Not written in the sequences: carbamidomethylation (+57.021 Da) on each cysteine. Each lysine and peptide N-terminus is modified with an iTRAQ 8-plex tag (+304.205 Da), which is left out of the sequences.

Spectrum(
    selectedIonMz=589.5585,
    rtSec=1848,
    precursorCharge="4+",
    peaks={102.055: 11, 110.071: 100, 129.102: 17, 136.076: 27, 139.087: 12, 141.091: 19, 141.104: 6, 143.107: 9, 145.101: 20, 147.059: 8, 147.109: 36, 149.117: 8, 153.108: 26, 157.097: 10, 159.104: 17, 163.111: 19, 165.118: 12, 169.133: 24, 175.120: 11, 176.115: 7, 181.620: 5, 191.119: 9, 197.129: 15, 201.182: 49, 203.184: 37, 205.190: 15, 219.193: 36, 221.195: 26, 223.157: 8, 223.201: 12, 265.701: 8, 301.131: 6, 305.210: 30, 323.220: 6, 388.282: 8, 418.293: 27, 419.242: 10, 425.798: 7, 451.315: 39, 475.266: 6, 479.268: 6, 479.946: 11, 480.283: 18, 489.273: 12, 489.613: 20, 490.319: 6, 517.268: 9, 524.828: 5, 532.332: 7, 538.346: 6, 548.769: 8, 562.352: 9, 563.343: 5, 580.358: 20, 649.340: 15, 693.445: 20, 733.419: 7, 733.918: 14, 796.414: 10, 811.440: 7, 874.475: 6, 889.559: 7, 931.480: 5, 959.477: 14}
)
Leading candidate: NTEFYHIPTHSDASK [0.99]
Mods: only the fixed ones
Molecular formula: C91[13C]14H159N27[15N]2O32
Theoretical neutral mass: 2354.2116 Da
Cleavages seen: 7 of 14
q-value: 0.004
From protein: PDZ and LIM domain 5 (PDLIM5, A0A452DY60)
Order taken from the database: N1-E3, I7-H10, S11-A13
Peak annotations: 451.315 y_1; 538.346 y_2; 811.440 y_5; 649.340 b_3; 796.414 b_4; 959.477 b_5; 548.769 b_6++; 931.480 y_6-NH3; 102.055 E immonium; 110.071 H immonium; 136.076 Y immonium; 305.210 tag ion

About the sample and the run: This one is from Capra hircus. enzyme=trypsin. The spectra were recorded on Q Exactive HF.